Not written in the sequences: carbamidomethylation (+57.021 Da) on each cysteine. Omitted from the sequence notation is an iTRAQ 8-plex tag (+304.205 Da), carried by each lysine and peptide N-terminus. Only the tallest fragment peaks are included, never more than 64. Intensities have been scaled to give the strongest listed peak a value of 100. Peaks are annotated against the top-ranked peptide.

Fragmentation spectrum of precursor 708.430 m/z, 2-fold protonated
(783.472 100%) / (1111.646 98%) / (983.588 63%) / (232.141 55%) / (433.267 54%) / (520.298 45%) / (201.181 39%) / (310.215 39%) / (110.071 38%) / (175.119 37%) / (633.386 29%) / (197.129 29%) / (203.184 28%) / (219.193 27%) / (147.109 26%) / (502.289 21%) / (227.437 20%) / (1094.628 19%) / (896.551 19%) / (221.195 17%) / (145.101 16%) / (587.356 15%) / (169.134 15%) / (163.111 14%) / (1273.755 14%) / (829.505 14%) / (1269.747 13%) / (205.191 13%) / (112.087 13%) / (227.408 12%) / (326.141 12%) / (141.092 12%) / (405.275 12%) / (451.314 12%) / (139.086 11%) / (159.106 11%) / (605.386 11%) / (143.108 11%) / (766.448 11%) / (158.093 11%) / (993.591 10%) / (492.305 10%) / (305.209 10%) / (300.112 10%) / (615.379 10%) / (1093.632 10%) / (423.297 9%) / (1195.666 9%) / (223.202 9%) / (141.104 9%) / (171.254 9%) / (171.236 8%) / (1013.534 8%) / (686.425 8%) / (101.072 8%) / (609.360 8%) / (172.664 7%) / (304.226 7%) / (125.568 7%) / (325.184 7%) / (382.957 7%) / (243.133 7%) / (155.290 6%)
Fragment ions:
| m/z | ion |
|---|---|
| 175.119 | y1 +R |
| 232.141 | y2 +G |
| 587.356 | y5 +LLE |
| 686.425 | y6 +V |
| 783.472 | y7 +P |
| 896.551 | y8 +I |
| 983.588 | y9 +S |
| 492.305 | y9++ |
| 433.267 | b1 +Q |
| 520.298 | b2 +S |
| 633.386 | b3 +I |
| 829.505 | b5 +PV |
| 158.093 | y1-NH3 |
| 766.448 | y7-NH3 |
| 502.289 | b2-H2O |
| 615.379 | b3-H2O |
| 405.275 | a1 |
| 605.386 | a3 |
| 169.134 | internal PV-CO |
| 197.129 | internal PV |
| 243.133 | internal LE |
| 310.215 | internal IPV |
| 423.297 | internal IPVL |
| 609.360 | internal PVLLEG |
| 101.072 | Imm-Q |
| 112.087 | Imm-R-NH3 |
Candidate peptides:
* QSIPVLLEGR (confidence 0.99)
Calculated monoisotopic mass: 1414.8451 Da | Explained intensity: 52% | Bonds covered: 7 of 9 | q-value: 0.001 | Observed mass: 1414.845 Da | Residues the ladder does not order: L6-E8

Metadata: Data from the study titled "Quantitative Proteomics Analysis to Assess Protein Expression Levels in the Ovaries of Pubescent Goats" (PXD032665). The sample was prepared from Capra hircus. Sample details: strain: Anhui white goat; material: ovary; itraq mix: prepubertal and pubertal ovaries. Proteolysis: trypsin. Instrument | Q Exactive HF.